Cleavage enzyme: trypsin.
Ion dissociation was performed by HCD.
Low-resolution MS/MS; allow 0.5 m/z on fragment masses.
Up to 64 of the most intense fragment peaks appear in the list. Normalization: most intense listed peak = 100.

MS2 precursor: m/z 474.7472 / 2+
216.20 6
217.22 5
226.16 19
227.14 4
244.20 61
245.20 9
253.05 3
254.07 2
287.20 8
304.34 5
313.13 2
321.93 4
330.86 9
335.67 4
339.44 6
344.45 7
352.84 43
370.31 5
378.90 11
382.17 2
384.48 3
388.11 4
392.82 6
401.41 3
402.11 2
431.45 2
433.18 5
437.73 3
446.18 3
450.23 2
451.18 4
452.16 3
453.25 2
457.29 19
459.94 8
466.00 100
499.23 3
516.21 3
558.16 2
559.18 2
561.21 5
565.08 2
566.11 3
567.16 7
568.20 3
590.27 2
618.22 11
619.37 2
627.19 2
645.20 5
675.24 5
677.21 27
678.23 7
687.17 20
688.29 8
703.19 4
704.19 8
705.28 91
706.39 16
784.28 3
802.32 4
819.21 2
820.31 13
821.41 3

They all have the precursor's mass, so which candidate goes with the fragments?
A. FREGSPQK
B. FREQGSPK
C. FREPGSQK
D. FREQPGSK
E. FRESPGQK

Select B (FREQGSPK).

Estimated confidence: secure, 99%
What each peak is: y2-H2O (226.16), y2 (244.20), y3-H2O (313.13), y4 (388.11), b3 (433.18), p-H2O²⁺ (466.00), y5-NH3 (499.23), y5 (516.21), b4 (561.21), a5 (590.27), b5 (618.22), b5 iso1 (619.37), y6 (645.20), b6-H2O (687.17), b6-H2O iso1 (688.29), b6 (705.28), b6 iso1 (706.39), b7 (802.32)